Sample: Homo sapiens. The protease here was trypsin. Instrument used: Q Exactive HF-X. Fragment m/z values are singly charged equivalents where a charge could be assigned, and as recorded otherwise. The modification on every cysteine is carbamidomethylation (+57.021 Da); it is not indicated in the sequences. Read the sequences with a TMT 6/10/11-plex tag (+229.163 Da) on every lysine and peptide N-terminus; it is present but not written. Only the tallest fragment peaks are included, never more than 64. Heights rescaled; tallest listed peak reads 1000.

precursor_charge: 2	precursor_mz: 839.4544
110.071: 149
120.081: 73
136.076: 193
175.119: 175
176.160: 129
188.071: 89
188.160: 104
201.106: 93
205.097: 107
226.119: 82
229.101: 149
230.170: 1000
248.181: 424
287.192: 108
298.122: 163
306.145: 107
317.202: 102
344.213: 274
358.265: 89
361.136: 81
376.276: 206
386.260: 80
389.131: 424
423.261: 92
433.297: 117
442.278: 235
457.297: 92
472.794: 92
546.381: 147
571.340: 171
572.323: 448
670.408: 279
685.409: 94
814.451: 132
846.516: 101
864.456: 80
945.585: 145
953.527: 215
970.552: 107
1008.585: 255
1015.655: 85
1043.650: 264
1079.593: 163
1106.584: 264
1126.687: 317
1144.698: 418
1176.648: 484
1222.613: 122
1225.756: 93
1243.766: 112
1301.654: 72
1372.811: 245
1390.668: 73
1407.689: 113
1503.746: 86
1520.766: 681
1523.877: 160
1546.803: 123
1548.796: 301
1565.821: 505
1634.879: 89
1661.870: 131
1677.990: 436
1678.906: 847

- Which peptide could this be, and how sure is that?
  NLDIERPTYTNL - firm

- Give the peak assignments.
  230.170 whole tag | 572.323 b3 | 344.213 b1 | 1106.584 y9 | 953.527 b6-NH3 | 136.076 Y immonium | 814.451 b5 | 1546.803 b11 | 970.552 b6 | 685.409 b4 | 457.297 b2 | 864.456 y7

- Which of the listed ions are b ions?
  b1, b2, b3, b4, b5, b6 and b11.

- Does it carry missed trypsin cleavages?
  No.